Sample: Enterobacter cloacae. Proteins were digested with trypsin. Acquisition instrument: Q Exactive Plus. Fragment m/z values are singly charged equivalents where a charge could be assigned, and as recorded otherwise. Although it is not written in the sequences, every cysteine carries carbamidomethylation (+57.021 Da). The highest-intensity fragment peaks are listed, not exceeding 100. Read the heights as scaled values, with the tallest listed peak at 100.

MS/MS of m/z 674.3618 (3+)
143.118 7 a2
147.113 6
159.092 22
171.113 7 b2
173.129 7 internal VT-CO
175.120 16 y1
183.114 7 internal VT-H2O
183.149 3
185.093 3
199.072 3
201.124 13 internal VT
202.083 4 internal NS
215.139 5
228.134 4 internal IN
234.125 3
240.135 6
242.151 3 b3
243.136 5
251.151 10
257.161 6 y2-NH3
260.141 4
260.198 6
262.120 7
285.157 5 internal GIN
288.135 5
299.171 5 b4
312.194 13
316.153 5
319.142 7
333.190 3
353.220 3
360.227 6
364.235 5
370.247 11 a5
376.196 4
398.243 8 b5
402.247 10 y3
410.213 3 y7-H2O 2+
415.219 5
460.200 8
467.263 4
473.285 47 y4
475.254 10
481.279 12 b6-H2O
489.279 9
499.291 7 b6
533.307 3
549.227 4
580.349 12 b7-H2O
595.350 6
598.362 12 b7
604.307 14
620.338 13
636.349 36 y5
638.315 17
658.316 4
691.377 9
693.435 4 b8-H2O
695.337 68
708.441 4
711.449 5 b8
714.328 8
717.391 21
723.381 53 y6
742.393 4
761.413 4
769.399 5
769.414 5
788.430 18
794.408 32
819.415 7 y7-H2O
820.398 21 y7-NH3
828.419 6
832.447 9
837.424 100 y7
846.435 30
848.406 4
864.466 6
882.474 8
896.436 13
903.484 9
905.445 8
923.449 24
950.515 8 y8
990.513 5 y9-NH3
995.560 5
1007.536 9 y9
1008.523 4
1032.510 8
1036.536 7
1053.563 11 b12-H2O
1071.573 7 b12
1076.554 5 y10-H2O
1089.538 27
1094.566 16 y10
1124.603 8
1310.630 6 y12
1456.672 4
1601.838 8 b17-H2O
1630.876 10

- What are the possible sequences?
  1) LGAGVTVISESGINSYAQVR, probability 99%

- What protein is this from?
  Multifunctional fusion protein (trpCF, A0A7H8UGB3), residues 205 to 224; the same sequence is also encoded elsewhere (other genes: 1).

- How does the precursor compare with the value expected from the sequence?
  Taking 674.3602 as the calculated m/z, the error equals +2.3 ppm.